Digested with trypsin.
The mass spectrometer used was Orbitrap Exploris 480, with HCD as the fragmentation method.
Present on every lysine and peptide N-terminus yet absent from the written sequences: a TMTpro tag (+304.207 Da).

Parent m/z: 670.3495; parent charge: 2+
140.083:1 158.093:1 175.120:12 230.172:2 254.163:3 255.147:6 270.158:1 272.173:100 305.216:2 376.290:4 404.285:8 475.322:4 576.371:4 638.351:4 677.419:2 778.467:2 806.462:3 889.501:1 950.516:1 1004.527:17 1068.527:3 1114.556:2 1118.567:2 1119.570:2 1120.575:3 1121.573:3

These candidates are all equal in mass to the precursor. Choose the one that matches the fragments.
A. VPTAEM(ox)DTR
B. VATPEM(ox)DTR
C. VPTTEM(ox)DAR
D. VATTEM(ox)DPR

VATTEM(ox)DPR, listed as D.

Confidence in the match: 99%
Ions assigned:
y2	272.173
b7-CH4SO	1004.527
y1	175.120
b1	404.285
y2-NH3	255.147
a1	376.290
precursor-CH4SO²⁺	638.351
b3	576.371
b2	475.322
b7	1068.527
b5	806.462
y2-H2O	254.163
b4	677.419
intact tag	305.216
a5	778.467
y1-NH3	158.093
b6-CH4SO	889.501